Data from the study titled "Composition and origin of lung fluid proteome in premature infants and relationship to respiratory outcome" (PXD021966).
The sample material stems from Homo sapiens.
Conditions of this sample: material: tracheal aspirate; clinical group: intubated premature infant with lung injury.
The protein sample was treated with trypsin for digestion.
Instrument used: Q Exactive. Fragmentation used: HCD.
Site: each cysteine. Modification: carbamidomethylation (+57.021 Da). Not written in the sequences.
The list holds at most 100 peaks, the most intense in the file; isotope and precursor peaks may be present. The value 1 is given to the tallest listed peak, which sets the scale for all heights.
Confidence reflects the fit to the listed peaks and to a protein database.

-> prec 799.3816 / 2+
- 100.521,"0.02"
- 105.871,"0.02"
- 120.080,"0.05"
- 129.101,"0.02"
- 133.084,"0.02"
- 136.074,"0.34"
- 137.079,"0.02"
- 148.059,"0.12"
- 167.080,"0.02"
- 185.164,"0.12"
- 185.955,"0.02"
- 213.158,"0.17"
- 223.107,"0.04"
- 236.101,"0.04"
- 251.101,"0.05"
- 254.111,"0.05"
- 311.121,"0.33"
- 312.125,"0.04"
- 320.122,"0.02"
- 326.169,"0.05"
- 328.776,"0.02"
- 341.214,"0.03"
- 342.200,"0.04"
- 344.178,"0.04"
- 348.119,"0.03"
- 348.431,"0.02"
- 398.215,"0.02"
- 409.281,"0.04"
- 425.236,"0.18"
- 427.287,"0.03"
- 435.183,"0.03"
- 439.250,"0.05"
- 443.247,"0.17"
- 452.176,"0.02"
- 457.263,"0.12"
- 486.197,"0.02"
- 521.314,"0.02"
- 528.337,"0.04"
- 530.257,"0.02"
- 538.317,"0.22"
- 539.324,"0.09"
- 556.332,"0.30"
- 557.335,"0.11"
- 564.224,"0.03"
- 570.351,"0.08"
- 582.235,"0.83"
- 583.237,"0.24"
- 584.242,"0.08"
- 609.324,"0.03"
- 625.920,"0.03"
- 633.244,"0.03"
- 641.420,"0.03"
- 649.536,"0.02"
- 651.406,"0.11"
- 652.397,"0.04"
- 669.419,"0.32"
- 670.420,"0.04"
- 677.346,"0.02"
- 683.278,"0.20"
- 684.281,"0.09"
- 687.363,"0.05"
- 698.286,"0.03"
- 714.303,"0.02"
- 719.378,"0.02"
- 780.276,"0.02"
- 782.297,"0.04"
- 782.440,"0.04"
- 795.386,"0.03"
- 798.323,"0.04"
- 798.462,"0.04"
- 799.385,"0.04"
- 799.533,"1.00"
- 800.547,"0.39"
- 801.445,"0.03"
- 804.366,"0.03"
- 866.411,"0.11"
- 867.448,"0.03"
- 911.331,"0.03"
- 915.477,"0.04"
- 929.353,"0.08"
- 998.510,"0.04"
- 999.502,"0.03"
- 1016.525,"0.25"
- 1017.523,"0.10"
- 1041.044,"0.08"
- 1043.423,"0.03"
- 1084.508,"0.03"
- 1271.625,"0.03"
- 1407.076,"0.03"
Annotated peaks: 148.059 y1, 311.121 y2, 582.235 y5, 683.278 y6, 929.353 y8, 213.158 b2, 342.200 b3, 443.247 b4, 556.332 b5, 669.419 b6, 915.477 b8, 1016.525 b9, 564.224 y5-H2O, 911.331 y8-H2O, 425.236 b4-H2O, 538.317 b5-H2O, 651.406 b6-H2O, 782.440 b7-H2O, 998.510 b9-H2O, 185.164 a2, 528.337 a5, 641.420 a6, 799.385 prec 2+, 223.107 internal SY-CO, 251.101 internal SY, 326.169 internal IET-H2O, 344.178 internal IET, 348.119 internal MDT, 435.183 internal PSSY, 457.263 internal IETL, 136.074 immonium Y, 137.079 immonium Y isotope, 312.125 y2 isotope, 539.324 b5-H2O isotope, 557.335 b5 isotope, 583.237 y5 isotope, 584.242 y5 2nd isotope, 670.420 b6 isotope, 684.281 y6 isotope, 1017.523 b9 isotope
Plausible peptides:
- VIETLLMDTPSSYE (0.99)
Explained intensity: 64%; Cleavages seen: 9 of 13; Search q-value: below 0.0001; Protein's organism: Homo sapiens